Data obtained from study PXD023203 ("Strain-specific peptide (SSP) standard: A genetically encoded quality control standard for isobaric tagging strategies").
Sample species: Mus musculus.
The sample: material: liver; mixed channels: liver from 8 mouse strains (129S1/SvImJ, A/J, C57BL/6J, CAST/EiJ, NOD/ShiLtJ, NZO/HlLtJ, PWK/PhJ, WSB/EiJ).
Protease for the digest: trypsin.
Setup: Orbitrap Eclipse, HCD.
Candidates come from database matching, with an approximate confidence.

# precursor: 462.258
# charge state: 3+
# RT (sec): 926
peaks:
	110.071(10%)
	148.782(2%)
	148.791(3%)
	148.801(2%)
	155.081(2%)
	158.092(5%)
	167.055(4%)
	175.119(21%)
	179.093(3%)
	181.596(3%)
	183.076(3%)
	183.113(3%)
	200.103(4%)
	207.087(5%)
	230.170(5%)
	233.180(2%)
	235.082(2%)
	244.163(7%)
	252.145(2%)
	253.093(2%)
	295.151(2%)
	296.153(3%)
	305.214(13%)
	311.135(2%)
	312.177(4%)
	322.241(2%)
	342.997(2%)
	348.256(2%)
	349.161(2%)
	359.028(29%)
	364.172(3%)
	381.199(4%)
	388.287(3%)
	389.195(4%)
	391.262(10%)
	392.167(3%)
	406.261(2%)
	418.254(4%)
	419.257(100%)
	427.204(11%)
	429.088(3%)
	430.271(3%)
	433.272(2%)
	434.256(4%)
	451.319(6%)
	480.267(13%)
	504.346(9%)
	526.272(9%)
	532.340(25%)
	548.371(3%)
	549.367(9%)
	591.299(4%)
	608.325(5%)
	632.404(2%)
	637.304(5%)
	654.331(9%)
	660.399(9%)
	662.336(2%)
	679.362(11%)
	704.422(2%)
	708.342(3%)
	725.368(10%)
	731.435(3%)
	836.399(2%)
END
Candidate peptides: {"(+304.21)-NLQAQVS(+27.99)HR": "highly likely, 90%"}
Chemical formula: C52[13C]7H98N18[15N]2O18
Monoisotopic mass: 1383.7544 Da
Cleavages seen: 8 of 8
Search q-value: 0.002
Residues the ladder does not order: none
Assigned peaks: b1 419.257, b2 532.340, y1 175.119, intact tag 305.214, y3 427.204, y6 725.368, H immonium 110.071, a1 391.262, a2 504.346, y4 526.272, y5 654.331, b3 660.399, y5-NH3 637.304, y1-NH3 158.092, internal-QA 200.103, y2 312.177, y6-NH3 708.342, b4 731.435, y7-NH3 836.399, y2-NH3 295.151, a3 632.404, internal-S(+27.99)H-H2O 235.082, internal-S(+27.99)H 253.093